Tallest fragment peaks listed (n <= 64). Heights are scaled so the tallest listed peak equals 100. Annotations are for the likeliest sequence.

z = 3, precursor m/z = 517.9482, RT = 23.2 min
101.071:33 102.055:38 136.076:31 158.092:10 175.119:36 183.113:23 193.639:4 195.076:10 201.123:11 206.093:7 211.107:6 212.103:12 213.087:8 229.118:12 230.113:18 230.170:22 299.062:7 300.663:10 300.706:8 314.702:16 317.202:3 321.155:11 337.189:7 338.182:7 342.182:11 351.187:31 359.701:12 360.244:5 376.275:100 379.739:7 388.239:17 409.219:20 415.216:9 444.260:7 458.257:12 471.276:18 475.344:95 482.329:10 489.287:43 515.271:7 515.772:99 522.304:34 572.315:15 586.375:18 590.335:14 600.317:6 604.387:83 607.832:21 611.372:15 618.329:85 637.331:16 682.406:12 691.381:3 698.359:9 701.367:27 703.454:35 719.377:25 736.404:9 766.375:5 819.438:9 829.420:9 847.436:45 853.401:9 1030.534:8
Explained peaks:
imm(E)	102.06
imm(Y)	136.08
y1-NH3	158.09
y1	175.12
b1++	193.64
cleaved tag	230.17
b3++	314.70
y2-NH3	321.16
y2	338.18
y3	409.22
b6++	458.26
b2-NH3	482.33
b7++	515.77
y4	522.30
b8++	572.32
b9++	607.83
b3-NH3	611.37
y5	637.33
b4-NH3	682.41
y6	766.38
y7	853.40
b7	1030.53
First choice: (tmt)-RIEASEDIAYR
Estimated confidence: near certain
Chemical formula: C64[13C]4H111N18[15N]O22 | Explained intensity: 33% | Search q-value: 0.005 | Protein match: Prohibitin (I1E3K0) | Measured neutral mass: 1550.823 Da

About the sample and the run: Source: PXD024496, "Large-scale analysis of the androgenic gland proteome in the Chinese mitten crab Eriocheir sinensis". The sample was prepared from Eriocheir sinensis. Sample conditions: material: androgenic gland. Proteins were digested with trypsin. The fragmentation method was HCD, and the measurements were made on Q Exactive HF.